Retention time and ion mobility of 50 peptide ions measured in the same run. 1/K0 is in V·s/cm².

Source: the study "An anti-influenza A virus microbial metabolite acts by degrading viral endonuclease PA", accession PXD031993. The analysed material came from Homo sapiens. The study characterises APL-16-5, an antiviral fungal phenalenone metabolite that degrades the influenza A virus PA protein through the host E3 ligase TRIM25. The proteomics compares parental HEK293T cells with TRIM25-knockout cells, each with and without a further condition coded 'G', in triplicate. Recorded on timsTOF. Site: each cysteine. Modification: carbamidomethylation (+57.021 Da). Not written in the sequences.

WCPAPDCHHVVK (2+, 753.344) RT 13.5 min; 1/K0 = 1.017
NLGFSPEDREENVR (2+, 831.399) RT 25.3 min; 1/K0 = 1.091
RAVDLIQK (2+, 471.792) RT 14.2 min; 1/K0 = 0.842
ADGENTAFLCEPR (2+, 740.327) RT 33.5 min; 1/K0 = 1.011
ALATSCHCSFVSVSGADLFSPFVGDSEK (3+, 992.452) RT 74.4 min; 1/K0 = 1.047
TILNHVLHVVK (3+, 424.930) RT 35.8 min; 1/K0 = 0.770
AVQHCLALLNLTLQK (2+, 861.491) RT 59.4 min; 1/K0 = 1.144
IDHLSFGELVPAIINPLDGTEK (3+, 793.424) RT 83.7 min; 1/K0 = 0.912
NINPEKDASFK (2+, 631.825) RT 15.6 min; 1/K0 = 0.935
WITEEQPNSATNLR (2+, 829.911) RT 35.0 min; 1/K0 = 1.062
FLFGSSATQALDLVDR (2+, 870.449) RT 78.5 min; 1/K0 = 1.117
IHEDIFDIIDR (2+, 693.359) RT 63.6 min; 1/K0 = 0.975
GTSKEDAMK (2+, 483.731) RT 1.0 min; 1/K0 = 0.812
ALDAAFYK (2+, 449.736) RT 33.0 min; 1/K0 = 0.792
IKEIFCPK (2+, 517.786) RT 21.9 min; 1/K0 = 0.880
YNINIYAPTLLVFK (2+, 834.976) RT 83.4 min; 1/K0 = 1.099
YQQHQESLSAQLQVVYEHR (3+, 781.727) RT 40.5 min; 1/K0 = 1.019
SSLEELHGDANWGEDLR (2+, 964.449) RT 44.7 min; 1/K0 = 1.141
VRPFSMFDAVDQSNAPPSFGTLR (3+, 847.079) RT 70.9 min; 1/K0 = 0.964
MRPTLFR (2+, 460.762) RT 23.5 min; 1/K0 = 0.842
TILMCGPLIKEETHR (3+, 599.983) RT 38.6 min; 1/K0 = 0.874
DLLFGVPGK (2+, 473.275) RT 57.7 min; 1/K0 = 0.815
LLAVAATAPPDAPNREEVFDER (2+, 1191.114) RT 48.0 min; 1/K0 = 1.337
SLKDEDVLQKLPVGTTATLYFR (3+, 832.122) RT 66.7 min; 1/K0 = 0.977
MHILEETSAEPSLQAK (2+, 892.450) RT 35.1 min; 1/K0 = 1.127
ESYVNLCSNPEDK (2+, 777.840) RT 28.2 min; 1/K0 = 1.040
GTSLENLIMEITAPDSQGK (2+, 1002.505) RT 86.3 min; 1/K0 = 1.162
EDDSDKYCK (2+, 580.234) RT 6.8 min; 1/K0 = 0.897
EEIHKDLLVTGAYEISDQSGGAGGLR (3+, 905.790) RT 48.9 min; 1/K0 = 1.119
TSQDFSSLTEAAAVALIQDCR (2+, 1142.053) RT 81.7 min; 1/K0 = 1.288
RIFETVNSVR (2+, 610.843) RT 22.0 min; 1/K0 = 0.948
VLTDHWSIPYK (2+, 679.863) RT 45.3 min; 1/K0 = 1.003
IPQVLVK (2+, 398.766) RT 31.6 min; 1/K0 = 0.768
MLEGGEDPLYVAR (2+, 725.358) RT 45.9 min; 1/K0 = 1.013
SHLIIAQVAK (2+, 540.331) RT 25.1 min; 1/K0 = 0.911
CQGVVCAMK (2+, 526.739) RT 15.0 min; 1/K0 = 0.865
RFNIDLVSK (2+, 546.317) RT 36.1 min; 1/K0 = 0.899
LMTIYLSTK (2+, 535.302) RT 48.1 min; 1/K0 = 0.887
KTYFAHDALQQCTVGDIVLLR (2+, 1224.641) RT 58.0 min; 1/K0 = 1.327
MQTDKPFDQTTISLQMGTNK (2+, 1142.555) RT 46.8 min; 1/K0 = 1.244
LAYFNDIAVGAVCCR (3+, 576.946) RT 61.4 min; 1/K0 = 0.890
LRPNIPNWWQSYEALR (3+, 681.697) RT 68.1 min; 1/K0 = 0.879
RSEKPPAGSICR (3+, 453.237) RT 7.2 min; 1/K0 = 0.792
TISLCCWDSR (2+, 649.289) RT 45.1 min; 1/K0 = 0.937
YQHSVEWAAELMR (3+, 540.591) RT 50.0 min; 1/K0 = 0.842
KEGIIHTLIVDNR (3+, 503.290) RT 31.6 min; 1/K0 = 0.832
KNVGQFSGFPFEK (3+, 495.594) RT 45.5 min; 1/K0 = 0.777
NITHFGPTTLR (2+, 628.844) RT 29.0 min; 1/K0 = 0.964
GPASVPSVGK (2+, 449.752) RT 15.1 min; 1/K0 = 0.789
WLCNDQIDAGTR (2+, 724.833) RT 33.5 min; 1/K0 = 1.004